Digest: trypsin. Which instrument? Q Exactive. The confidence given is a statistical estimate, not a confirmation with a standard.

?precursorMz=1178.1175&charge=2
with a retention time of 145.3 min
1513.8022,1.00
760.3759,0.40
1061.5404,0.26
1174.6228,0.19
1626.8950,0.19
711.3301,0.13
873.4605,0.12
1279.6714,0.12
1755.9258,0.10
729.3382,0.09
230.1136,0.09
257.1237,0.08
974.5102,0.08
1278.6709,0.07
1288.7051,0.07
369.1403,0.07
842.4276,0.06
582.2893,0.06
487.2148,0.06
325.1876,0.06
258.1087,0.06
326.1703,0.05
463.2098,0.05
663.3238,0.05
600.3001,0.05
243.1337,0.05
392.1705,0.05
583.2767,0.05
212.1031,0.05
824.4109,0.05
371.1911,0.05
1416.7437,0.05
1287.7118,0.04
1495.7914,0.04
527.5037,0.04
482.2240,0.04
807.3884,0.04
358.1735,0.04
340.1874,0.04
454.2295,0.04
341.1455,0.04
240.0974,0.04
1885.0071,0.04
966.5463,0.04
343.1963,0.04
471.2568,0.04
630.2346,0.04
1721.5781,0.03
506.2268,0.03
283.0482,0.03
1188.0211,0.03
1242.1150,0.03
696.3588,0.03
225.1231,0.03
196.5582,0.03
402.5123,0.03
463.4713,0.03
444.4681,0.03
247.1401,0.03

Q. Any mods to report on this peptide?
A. Yes. To be listed: carbamidomethylation on C20.

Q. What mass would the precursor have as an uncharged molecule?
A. The m/z less the proton mass (1.00728), all multiplied by 2, is 2354.220 Da.

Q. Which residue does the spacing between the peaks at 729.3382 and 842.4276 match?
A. That is a gap of 113.0894, so it matches leucine or isoleucine (L/I) (residue mass 113.0841).

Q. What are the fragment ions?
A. 212.1031 internal TQ-H2O, 225.1231 b2-H2O, 230.1136 internal TQ, 240.0974 internal QE-H2O, 243.1337 b2, 257.1237 internal QQ, 258.1087 internal QE, 325.1876 internal LTQ-H2O, 326.1703 b3-H2O, 340.1874 internal ELP, 343.1963 internal LTQ, 358.1735 internal TQQ, 371.1911 internal QEL, 392.1705 y3, 454.2295 b4-H2O, 463.2098 y4, 471.2568 internal LTQQ, 487.2148 internal TQQE, 582.2893 b5-H2O, 583.2767 b5-NH3, 600.3001 b5, 663.3238 y6, 711.3301 b6-H2O, 729.3382 b6, 760.3759 y7, 824.4109 b7-H2O, 842.4276 b7, 873.4605 y8, 974.5102 y9, 1061.5404 y10, 1174.6228 y11, 1287.7118 y12, 1416.7437 y13, 1495.7914 y14-H2O, 1513.8022 y14, 1626.8950 y15, 1755.9258 y16

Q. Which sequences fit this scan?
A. ELTQQELPEILSTLPSLAGC(cam)R 99%

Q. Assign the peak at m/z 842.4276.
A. The peak at m/z 842.4276 belongs to b7, i.e. the first 7 residues (ELTQQEL), charge 1+.